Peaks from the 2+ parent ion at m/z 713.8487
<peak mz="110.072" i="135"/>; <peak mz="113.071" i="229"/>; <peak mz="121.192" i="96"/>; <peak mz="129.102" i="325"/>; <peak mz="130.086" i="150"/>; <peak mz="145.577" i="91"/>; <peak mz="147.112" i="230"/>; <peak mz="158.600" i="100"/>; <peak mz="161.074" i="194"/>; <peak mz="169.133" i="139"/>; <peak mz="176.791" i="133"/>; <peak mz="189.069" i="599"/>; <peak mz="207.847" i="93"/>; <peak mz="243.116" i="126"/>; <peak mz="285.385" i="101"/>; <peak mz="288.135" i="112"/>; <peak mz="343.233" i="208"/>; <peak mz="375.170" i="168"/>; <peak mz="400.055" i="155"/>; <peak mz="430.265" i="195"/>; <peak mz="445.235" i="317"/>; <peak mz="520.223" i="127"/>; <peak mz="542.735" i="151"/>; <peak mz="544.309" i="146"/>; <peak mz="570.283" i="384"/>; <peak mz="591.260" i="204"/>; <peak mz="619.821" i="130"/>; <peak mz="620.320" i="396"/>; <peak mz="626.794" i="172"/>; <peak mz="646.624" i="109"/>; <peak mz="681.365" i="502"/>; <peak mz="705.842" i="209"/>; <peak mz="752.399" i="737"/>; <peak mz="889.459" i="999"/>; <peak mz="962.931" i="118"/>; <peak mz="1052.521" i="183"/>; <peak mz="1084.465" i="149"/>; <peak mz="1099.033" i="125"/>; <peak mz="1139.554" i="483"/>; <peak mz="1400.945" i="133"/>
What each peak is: 147.11 (y1) | 343.23 (y3) | 430.27 (y4) | 544.31 (y5) | 681.37 (y6) | 752.40 (y7) | 889.46 (y8) | 445.24 (y8^2+) | 1052.52 (y9) | 1139.55 (y10) | 570.28 (y10^2+) | 619.82 (y11^2+) | 189.07 (b2) | 288.14 (b3) | 375.17 (b4) | 1084.47 (b10) | 542.74 (b10^2+) | 591.26 (b11^2+) | 129.10 (y1-18) | 130.09 (y1-17) | 520.22 (b5-18) | 161.07 (a2) | 110.07 (Imm-H)
Candidates:
* GMVSYHAHNSPVK (confidence 0.99)
Molecular formula: C62H95N19O18S
Mass error: +0.4 ppm
Explained intensity: 73%
Protein: Rho guanine nucleotide exchange factor 10 (ARHGEF10, O15013)
Neutral mass: 1425.683 Da

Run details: Species of origin: Homo sapiens. Sample conditions: strain: A549; material: cells; treatment: TNF-alpha; extract: FLAG-TNF receptor complex pull-down, in-gel digestion; method: SILAC labelling; fraction: 2. Peptides were generated by digestion with trypsin. Which fragmentation method? HCD.